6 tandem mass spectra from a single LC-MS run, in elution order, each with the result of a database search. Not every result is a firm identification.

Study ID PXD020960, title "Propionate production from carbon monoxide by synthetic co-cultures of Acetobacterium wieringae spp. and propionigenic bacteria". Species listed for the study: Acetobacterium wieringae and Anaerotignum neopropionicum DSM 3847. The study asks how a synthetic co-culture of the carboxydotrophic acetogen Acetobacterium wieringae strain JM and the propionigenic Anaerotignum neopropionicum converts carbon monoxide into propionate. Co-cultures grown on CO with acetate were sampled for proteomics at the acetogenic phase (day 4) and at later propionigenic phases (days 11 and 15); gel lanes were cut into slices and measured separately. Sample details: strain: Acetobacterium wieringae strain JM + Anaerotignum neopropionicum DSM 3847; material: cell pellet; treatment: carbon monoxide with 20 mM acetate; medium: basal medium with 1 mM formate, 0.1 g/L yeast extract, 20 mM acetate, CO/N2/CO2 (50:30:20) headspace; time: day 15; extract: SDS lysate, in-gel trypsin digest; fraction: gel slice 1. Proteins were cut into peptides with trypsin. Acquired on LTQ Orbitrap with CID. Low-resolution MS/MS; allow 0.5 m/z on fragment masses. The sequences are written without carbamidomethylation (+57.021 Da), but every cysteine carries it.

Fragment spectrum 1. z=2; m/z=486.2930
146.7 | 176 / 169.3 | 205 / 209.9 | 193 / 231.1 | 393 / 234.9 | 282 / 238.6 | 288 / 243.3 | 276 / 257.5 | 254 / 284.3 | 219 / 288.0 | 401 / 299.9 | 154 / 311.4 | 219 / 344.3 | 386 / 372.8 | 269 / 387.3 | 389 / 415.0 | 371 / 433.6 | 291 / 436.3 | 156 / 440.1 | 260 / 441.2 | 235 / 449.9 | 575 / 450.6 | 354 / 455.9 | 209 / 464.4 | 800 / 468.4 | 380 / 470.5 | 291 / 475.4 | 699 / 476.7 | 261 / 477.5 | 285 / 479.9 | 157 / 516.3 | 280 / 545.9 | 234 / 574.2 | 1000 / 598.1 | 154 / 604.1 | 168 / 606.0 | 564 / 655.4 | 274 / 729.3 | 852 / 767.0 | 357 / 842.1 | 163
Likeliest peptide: ELLNELLK - 35%; alternatively EIGLLDAIK - 5%
The fragments do not clearly separate these candidates.
Ions assigned (best match): 729.3: y6, 477.5: parent-H2O^2, 243.3: b2 or y2-NH3

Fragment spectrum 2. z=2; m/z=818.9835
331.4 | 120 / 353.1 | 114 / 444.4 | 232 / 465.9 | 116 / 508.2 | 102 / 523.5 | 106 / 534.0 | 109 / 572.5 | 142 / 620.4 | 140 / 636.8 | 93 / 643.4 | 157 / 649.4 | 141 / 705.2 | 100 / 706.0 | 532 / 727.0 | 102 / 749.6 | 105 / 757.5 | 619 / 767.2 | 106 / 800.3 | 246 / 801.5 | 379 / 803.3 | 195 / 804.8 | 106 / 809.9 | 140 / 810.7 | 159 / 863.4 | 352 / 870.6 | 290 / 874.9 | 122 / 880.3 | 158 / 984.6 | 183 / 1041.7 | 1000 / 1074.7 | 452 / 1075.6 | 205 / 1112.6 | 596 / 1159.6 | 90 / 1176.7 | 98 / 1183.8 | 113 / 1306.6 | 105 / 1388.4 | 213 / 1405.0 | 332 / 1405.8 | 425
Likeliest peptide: IILNAAGNINAQIVGR - 99%
Formula: C71H125N23O21; Backbone bonds with an ion: 13 of 15; Species: Anaerotignum neopropionicum
Ions assigned: 1041.7: y10, 757.5: y7, 1112.6: y11, 706.0: y14^2, 1405.8: b14, 870.6: y8, 444.4: y4, 984.6: y9, 880.3: b9, 643.4: y6, 572.5: y5, 649.4: y13^2, 809.9: parent-H2O^2, 331.4: y3, 1183.8: y12, 1306.6: b13, 749.6: b8-H2O, 508.2: b5-NH3, 1176.7: b12-NH3

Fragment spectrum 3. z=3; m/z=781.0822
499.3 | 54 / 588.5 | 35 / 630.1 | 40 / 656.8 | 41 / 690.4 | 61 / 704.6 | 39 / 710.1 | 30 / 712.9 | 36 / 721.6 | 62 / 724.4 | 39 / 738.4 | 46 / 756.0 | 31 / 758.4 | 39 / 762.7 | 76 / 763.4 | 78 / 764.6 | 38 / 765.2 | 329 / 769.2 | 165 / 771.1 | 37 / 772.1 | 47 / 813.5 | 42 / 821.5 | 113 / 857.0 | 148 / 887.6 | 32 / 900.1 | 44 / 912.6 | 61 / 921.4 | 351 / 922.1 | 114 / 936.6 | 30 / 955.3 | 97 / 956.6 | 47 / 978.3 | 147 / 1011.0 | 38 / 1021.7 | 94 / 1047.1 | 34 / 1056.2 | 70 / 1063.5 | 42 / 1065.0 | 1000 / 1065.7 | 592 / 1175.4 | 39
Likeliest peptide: LVSSLEALSEHPLGEAVVEYAK - 90%
Formula: C105H169N25O35; Backbone bonds with an ion: 10 of 21; Species: Anaerotignum neopropionicum
Ions assigned: 1065.0: y20^2, 921.4: y17^2, 765.2: y14^2, 857.0: y16^2, 978.3: y18^2, 821.5: y15^2, 1021.7: y19^2, 721.6: y13^2, 690.4: y6-H2O, 813.5: b8, 656.8: y12^2, 588.5: y11^2

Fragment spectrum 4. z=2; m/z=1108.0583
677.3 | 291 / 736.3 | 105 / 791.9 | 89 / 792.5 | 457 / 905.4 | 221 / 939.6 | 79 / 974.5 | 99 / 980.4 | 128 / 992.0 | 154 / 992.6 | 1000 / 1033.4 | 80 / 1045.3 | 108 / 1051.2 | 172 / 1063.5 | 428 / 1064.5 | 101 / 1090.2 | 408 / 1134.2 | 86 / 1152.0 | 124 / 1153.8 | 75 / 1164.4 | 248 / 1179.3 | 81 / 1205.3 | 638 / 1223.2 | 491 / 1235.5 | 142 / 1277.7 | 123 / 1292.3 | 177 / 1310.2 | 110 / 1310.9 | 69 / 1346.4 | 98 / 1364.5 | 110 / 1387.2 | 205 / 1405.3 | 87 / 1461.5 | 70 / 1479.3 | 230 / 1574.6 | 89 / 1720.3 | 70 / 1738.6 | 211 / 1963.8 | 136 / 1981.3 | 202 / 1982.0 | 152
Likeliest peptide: DAPIILLDEATASLDAENESK - 99%
Formula: C94H155N23O38; Backbone bonds with an ion: 11 of 20; Species: Anaerotignum neopropionicum
Ions assigned: 992.6: y9, 1205.3: b12-H2O, 792.5: y7, 1063.5: y10, 677.3: y6, 1164.4: y11, 1479.3: y14, 905.4: y8, 1738.6: b17, 1051.2: b10, 1982.0: b19, 1235.5: y12, 1963.8: b19-H2O, 980.4: b9, 1364.5: y13, 1045.3: y10-H2O, 736.3: b7, 1064.5: y10+i, 1346.4: y13-H2O, 1574.6: y15-H2O, 1033.4: b10-H2O, 1461.5: y14-H2O, 1310.9: b13

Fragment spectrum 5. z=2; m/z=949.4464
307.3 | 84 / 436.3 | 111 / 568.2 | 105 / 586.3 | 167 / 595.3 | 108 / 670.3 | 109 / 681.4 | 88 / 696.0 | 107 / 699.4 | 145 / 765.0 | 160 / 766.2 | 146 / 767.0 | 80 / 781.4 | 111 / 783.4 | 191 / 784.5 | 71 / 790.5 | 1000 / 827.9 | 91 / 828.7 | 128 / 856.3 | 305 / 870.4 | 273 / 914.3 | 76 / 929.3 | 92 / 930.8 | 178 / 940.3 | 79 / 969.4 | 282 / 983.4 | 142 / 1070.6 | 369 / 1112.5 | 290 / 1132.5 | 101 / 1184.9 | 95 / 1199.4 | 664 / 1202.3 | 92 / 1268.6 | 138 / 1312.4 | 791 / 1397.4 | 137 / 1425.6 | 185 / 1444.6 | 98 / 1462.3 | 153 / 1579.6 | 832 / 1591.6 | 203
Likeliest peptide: TGCPGLLETLCFLECK - 99%
Formula: C81H132N20O26S3; Backbone bonds with an ion: 11 of 15
Ions assigned: 790.5: y13^2, 1579.6: y13, 1312.4: y10, 1199.4: y9, 1070.6: y8, 856.3: y6, 969.4: y7, 870.4: y14^2, 1591.6: b14, 1425.6: y11, 586.3: b6, 699.4: b7, 436.3: y3, 781.4: y13-H2O^2, 696.0: y5, 568.2: b6-H2O, 1444.6: b13-H2O, 929.3: b9, 1202.3: b11, 681.4: b7-H2O, 307.3: y2, 940.3: parent-H2O^2

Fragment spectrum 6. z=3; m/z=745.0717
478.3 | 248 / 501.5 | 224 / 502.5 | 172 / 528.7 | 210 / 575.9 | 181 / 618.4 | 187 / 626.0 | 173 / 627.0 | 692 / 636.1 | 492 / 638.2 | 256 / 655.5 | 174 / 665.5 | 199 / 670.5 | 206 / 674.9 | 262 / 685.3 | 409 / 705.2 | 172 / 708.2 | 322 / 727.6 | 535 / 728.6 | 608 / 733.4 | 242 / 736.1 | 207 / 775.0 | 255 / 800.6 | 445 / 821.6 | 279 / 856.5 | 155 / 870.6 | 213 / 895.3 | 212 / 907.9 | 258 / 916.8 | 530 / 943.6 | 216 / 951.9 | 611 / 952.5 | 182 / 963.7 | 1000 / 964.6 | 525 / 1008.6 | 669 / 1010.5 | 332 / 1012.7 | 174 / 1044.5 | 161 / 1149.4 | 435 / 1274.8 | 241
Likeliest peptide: NKQGELIEATWYDALVAIAK - 99%
Formula: C102H161N25O31; Backbone bonds with an ion: 10 of 19
Ions assigned: 963.7: y9, 627.0: b11-H2O^2, 1008.6: b18^2, 951.9: b17^2, 916.8: b16^2, 964.6: y9+i, 636.1: b11^2, 800.6: y8, 685.3: y7, 775.0: b13^2, 501.5: y5, 670.5: b6, 626.0: y11^2, 1044.5: b19^2